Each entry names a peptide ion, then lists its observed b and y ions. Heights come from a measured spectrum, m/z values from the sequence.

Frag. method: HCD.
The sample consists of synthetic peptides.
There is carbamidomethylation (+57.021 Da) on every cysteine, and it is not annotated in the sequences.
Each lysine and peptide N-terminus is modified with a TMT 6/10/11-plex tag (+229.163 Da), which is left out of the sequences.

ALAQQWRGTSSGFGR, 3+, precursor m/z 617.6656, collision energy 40
175.119 [100] "y(1)"
768.363 [84] "y(8)"
485.328 [71] "b(3)"
613.387 [59] "b(4)"
414.291 [55] "b(2)"
301.207 [45] "b(1)"
741.446 [43] "b(5)"
736.894 [34] "b(12)++"
610.294 [25] "y(6)"
838.939 [22] "b(14)++"
708.383 [20] "b(11)++"
719.353 [17] "y(13)++"
711.342 [16] "y(7)"
523.262 [15] "y(5)"
775.895 [14] "y(14)++"
232.140 [13] "y(2)"
436.230 [13] "y(4)"
810.428 [8] "b(13)++"
927.525 [8] "b(6)"
664.867 [7] "b(10)++"
542.317 [6] "b(7)++"
379.209 [5] "y(3)"
683.834 [5] "y(12)++"
555.776 [4] "y(10)++"

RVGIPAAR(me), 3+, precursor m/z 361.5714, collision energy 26
428.262 [100] "y(4)"
214.634 [61] "y(4)++"
189.135 [31] "y(1)"
331.209 [25] "y(3)"
412.271 [19] "b(6)++"
271.684 [17] "b(3)++"
447.790 [15] "b(7)++"
328.226 [14] "b(4)++"
193.639 [9] "b(1)++"
260.172 [6] "y(2)"
376.753 [6] "b(5)++"
542.361 [6] "b(3)"
598.367 [5] "y(6)"
697.436 [5] "y(7)"
243.174 [4] "b(2)++"
655.445 [4] "b(4)"
823.535 [2] "b(6)"

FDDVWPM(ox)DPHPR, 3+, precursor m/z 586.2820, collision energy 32
706.361 [100] "b(4)"
607.292 [79] "b(3)"
506.283 [78] "y(4)"
433.203 [49] "y(7)++"
865.398 [48] "y(7)"
892.440 [27] "b(5)"
272.172 [16] "y(2)"
621.310 [10] "y(5)"
253.645 [9] "y(4)++"
768.346 [9] "y(6)"
492.266 [5] "b(2)"
526.243 [4] "y(8)++"
175.119 [3] "y(1)"
384.677 [2] "y(6)++"
409.231 [2] "y(3)"
205.119 [1] "y(3)++"
377.239 [1] "b(1)"
1051.478 [1] "y(8)"
1251.555 [1] "b(8)"

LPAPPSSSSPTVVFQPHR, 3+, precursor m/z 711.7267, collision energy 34
511.344 [100] "b(3)"
1080.595 [49] "y(9)"
783.426 [37] "y(6)"
684.358 [36] "y(5)"
1053.578 [26] "b(9)"
409.231 [25] "y(3)"
882.494 [18] "y(7)"
343.254 [16] "b(1)"
983.542 [13] "y(8)"
175.119 [11] "y(1)"
540.801 [11] "y(9)++"
792.482 [10] "b(6)"
537.289 [9] "y(4)"
966.546 [9] "b(8)"
1167.627 [8] "y(10)"
811.918 [6] "y(15)++"
879.514 [6] "b(7)"
608.397 [4] "b(4)"
440.307 [3] "b(2)"
1254.659 [3] "y(11)"

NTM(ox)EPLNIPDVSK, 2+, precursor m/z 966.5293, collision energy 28
774.456 [100] "y(5)"
562.376 [58] "y(3)"
721.339 [37] "b(4)"
1211.720 [31] "y(9)"
1158.603 [27] "b(8)"
463.308 [23] "y(2)"
376.276 [22] "y(1)"
1045.519 [17] "b(7)"
887.540 [16] "y(6)"
344.213 [15] "b(1)"
445.261 [12] "b(2)"
1370.682 [11] "b(10)"
1001.583 [10] "y(7)"
592.296 [8] "b(3)"
931.476 [8] "b(6)"
1340.762 [4] "y(10)"
677.403 [3] "y(4)"
1469.751 [2] "b(11)"

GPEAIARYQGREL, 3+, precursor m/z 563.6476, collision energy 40
584.324 [100] "b(4)"
513.287 [65] "b(3)"
765.389 [26] "y(6)"
287.192 [23] "b(1)"
697.408 [22] "b(5)"
588.828 [21] "y(10)++"
462.777 [16] "b(7)++"
474.267 [15] "y(4)"
636.849 [15] "b(10)++"
602.326 [13] "y(5)"
608.338 [12] "b(9)++"
701.875 [12] "y(12)++"
132.102 [9] "y(1)"
544.309 [7] "b(8)++"
553.309 [4] "y(9)++"
417.246 [3] "y(3)"
496.767 [3] "y(8)++"
261.145 [2] "y(2)"
384.244 [2] "b(2)"

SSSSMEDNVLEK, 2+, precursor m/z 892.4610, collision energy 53
317.202 [100] "b(1)"
578.298 [83] "b(4)"
404.234 [66] "b(2)"
491.266 [63] "b(3)"
953.408 [30] "b(7)"
376.276 [23] "y(1)"
709.339 [16] "b(5)"
505.318 [13] "y(2)"
838.381 [13] "b(6)"
1067.451 [7] "b(8)"
618.402 [5] "y(3)"

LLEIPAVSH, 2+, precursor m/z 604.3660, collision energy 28
156.077 [100] "y(1)"
698.465 [77] "b(4)"
965.623 [70] "b(7)"
243.109 [65] "y(2)"
1052.655 [65] "b(8)"
866.555 [45] "b(6)"
510.267 [18] "y(5)"
342.177 [8] "y(3)"
456.338 [5] "b(2)"
623.351 [5] "y(6)"
343.254 [4] "b(1)"
795.518 [3] "b(5)"
752.394 [1] "y(7)"

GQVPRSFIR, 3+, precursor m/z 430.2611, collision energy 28
175.119 [100] "y(1)"
557.832 [51] "b(8)++"
415.250 [50] "b(2)"
501.290 [36] "b(7)++"
384.240 [25] "b(5)++"
501.796 [17] "y(8)++"
514.319 [17] "b(3)"
522.303 [12] "y(4)"
388.232 [9] "y(6)++"
288.203 [5] "y(2)"
435.271 [4] "y(3)"
287.192 [3] "b(1)"
437.767 [2] "y(7)++"
261.655 [1] "y(4)++"

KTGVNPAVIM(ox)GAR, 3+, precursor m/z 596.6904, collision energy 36
479.808 [100] "b(5)++"
563.853 [81] "b(7)++"
613.387 [67] "b(8)++"
422.786 [30] "b(4)++"
175.119 [24] "y(1)"
373.252 [23] "b(3)++"
958.609 [20] "b(5)"
528.334 [17] "b(6)++"
830.455 [17] "y(8)"
669.929 [16] "b(9)++"
662.365 [9] "y(6)"
844.566 [9] "b(4)"
303.178 [8] "y(3)"
344.742 [7] "b(2)++"
294.218 [6] "b(1)++"
733.403 [6] "y(7)"
944.498 [6] "y(9)"
415.731 [5] "y(8)++"
745.497 [5] "b(3)"
450.213 [3] "y(4)"
563.297 [3] "y(5)"
587.428 [3] "b(1)"
1126.698 [3] "b(7)"
246.156 [2] "y(2)"
1201.636 [2] "y(12)"
1225.767 [2] "b(8)"
1100.588 [1] "y(11)"

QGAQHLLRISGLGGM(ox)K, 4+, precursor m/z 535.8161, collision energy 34
695.909 [100] "b(11)++"
376.276 [86] "y(1)"
614.346 [53] "b(4)"
752.451 [44] "b(12)++"
376.206 [41] "b(5)++"
695.426 [35] "y(11)++"
520.977 [33] "b(13)+++"
638.884 [33] "y(10)++"
780.962 [32] "b(13)++"
809.473 [30] "b(14)++"
486.287 [29] "b(3)"
539.984 [26] "b(14)+++"
262.159 [24] "y(2)++"
637.354 [21] "y(4)"
464.275 [20] "b(11)+++"
290.670 [17] "y(3)++"
319.181 [15] "y(4)++"
523.311 [15] "y(2)"
432.748 [14] "b(6)++"
501.970 [14] "b(12)+++"
580.333 [14] "y(3)"
415.250 [12] "b(2)"
763.956 [12] "y(12)++"
509.639 [11] "y(12)+++"
667.399 [9] "b(10)++"
358.229 [6] "b(1)"
378.563 [6] "b(8)+++"
445.268 [6] "b(10)+++"
567.341 [6] "b(8)++"
582.342 [5] "y(9)++"
751.405 [5] "b(5)"
375.723 [3] "y(5)++"
416.258 [3] "b(9)+++"
489.290 [3] "b(7)++"
588.996 [3] "b(15)+++"
463.953 [2] "y(11)+++"
623.883 [2] "b(9)++"

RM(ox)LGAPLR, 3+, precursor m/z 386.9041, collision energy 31
175.119 [100] "y(1)"
513.314 [85] "y(5)"
385.256 [84] "y(3)"
387.728 [45] "b(5)++"
193.132 [38] "y(3)++"
193.639 [34] "b(1)++"
456.293 [29] "y(4)"
626.398 [26] "y(6)"
386.271 [19] "b(1)"
436.255 [16] "b(6)++"
288.203 [9] "y(2)"
492.797 [9] "b(7)++"
267.157 [5] "b(2)++"
352.210 [5] "b(4)++"
774.449 [5] "b(5)"
228.650 [4] "y(4)++"
323.699 [1] "b(3)++"

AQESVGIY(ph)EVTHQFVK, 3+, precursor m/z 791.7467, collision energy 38
376.276 [100] "y(1)"
622.413 [70] "y(3)"
750.471 [56] "y(4)"
744.409 [39] "b(5)"
801.430 [38] "b(6)"
475.344 [35] "y(2)"
444.269 [29] "y(5)++"
914.514 [27] "b(7)"
887.530 [22] "y(5)"
645.341 [20] "b(4)"
558.308 [17] "b(3)"
429.266 [13] "b(2)"
988.578 [13] "y(6)"
1286.587 [13] "b(9)"
301.207 [11] "b(1)"
494.793 [10] "y(6)++"
876.414 [9] "b(13)++"
1157.544 [8] "b(8)"
812.385 [7] "b(12)++"
1385.655 [6] "b(10)"
1486.703 [4] "b(11)"